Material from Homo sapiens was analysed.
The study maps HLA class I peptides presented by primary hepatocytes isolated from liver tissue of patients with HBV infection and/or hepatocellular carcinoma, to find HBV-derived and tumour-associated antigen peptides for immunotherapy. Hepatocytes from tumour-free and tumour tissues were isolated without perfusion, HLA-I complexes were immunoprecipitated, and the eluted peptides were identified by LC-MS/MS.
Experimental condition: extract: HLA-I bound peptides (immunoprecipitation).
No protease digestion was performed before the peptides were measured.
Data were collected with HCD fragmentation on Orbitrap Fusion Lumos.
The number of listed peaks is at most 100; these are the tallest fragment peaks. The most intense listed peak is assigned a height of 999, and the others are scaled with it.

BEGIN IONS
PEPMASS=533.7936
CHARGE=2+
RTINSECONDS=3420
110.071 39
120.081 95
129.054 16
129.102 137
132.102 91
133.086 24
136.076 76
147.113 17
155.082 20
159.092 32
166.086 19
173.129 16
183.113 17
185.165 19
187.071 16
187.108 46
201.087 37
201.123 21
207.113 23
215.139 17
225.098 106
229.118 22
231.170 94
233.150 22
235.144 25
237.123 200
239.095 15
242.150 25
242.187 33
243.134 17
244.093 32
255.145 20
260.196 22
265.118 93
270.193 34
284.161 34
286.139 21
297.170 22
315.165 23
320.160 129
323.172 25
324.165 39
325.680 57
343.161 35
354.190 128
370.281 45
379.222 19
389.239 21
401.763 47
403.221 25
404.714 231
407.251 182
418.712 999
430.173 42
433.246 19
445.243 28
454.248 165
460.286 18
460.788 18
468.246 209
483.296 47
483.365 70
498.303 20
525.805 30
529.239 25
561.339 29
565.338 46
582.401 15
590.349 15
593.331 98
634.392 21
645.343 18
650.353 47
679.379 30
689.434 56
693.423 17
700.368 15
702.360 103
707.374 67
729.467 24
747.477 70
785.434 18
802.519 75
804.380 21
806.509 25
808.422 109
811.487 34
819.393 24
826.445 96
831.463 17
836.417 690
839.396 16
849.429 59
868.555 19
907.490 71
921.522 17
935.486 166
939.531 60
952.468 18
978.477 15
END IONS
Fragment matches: 110.071 is immonium H, 132.102 is y1, 159.092 is immonium W, 187.071 is internal GE, 201.123 is internal EV-CO, 229.118 is internal EV, 231.170 is y2, 244.093 is internal GGE, 270.193 is b2, 286.139 is internal GEV, 297.170 is b4²⁺, 325.680 is b5²⁺, 343.161 is internal GGEV, 354.190 is b6²⁺, 389.239 is b3-H2O, 407.251 is b3, 418.712 is b7²⁺, 430.173 is internal WGGE, 468.246 is b8²⁺, 565.338 is a4, 593.331 is b4, 650.353 is b5, 679.379 is a6, 707.374 is b6, 808.422 is a7, 819.393 is b7-NH3, 836.417 is b7, 907.490 is a8, 935.486 is b8
Peptide: RLHWGGEVI, probability 0.99
Mods: none; Monoisotopic mass: 1065.5720 Da; Organism: Homo sapiens; Neutral mass: 1065.573 Da; Residues whose order the peaks leave open: R1-L2